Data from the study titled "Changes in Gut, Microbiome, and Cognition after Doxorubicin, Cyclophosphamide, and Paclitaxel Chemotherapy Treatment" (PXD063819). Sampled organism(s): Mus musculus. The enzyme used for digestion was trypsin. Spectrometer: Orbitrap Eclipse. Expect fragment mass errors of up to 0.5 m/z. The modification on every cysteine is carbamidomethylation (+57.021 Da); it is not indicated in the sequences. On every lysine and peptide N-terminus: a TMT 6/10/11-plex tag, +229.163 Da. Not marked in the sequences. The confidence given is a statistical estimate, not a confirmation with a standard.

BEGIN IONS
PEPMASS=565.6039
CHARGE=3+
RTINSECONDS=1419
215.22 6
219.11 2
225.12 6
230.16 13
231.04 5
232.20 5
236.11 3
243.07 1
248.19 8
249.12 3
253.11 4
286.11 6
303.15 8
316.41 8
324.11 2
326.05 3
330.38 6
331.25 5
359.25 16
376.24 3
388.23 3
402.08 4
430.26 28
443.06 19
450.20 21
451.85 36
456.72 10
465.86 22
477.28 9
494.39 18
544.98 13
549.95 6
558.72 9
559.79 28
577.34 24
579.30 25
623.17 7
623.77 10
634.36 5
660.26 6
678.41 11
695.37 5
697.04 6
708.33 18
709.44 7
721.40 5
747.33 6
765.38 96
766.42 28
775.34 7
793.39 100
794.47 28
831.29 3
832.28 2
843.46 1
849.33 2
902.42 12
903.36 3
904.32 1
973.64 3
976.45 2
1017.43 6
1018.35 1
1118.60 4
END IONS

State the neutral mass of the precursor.
Result 1693.790 Da; calc: (m/z − 1.00728) × 3.

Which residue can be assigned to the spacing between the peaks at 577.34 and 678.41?
The difference is 101.07, which corresponds to threonine (T), residue mass 101.05.

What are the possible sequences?
EAFTDHGEEFAGR, 99%

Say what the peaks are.
215.22 y2-NH3, 286.11 y3-NH3, 303.15 y3, 359.25 b1, 430.26 b2, 450.20 y4, 451.85 y8^2, 456.72 b6-H2O^2, 465.86 b6^2, 494.39 b7^2, 558.72 b8^2, 577.34 b3, 579.30 y5, 623.77 b9^2, 678.41 b4, 697.04 b10^2, 708.33 y6, 709.44 y6 isotope, 747.33 y7-H2O, 765.38 y7, 766.42 y7 isotope, 775.34 b5-H2O, 793.39 b5, 794.47 b5 isotope, 902.42 y8, 903.36 y8 isotope, 1017.43 y9, 1018.35 y9 isotope, 1118.60 y10

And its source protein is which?
unspecific monooxygenase (Cyp2c65, Q148B1), residues 85 to 97.

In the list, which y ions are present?
y3, y4, y5, y6, y7, y8, y9 and y10.

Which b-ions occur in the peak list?
b1, b2, b3, b4, b5, b6, b7, b8, b9 and b10.